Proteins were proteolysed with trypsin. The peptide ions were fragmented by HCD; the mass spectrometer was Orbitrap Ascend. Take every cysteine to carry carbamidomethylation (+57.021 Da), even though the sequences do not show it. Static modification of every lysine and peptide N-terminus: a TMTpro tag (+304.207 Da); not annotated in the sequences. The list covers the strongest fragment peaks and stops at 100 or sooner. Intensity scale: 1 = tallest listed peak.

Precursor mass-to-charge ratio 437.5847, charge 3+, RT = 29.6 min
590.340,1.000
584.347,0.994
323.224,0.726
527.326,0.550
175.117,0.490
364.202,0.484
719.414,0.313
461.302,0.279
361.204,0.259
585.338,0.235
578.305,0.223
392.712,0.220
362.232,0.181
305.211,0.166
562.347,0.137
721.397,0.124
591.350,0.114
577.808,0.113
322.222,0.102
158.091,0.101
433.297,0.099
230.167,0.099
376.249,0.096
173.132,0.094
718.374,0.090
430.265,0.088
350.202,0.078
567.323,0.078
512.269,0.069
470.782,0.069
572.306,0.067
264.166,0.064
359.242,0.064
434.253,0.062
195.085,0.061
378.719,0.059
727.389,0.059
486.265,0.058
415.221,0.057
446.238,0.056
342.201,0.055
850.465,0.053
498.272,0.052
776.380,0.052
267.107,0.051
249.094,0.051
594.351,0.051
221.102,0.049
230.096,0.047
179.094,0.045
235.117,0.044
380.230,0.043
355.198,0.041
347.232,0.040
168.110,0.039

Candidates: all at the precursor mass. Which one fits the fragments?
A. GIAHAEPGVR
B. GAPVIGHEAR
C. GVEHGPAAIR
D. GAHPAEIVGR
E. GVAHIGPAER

It's C: GVEHGPAAIR.

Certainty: 99%
Ion assignments:
ion	m/z
y1-NH3+	158.091
y1+	175.117
int(HG)	195.085
int(EH-H2O)	249.094
y5++	264.166
int(EH)	267.107
intact tag	305.211
b4-H2O++	355.198
y3+	359.242
y7++	361.204
b1+	362.232
b4++	364.202
b5++	392.712
y4+	430.265
a2+	433.297
b2+	461.302
b8++	512.269
y5+	527.326
a3+	562.347
y6-NH3+	567.323
y6+	584.347
b3+	590.340
y7+	721.397
b4+	727.389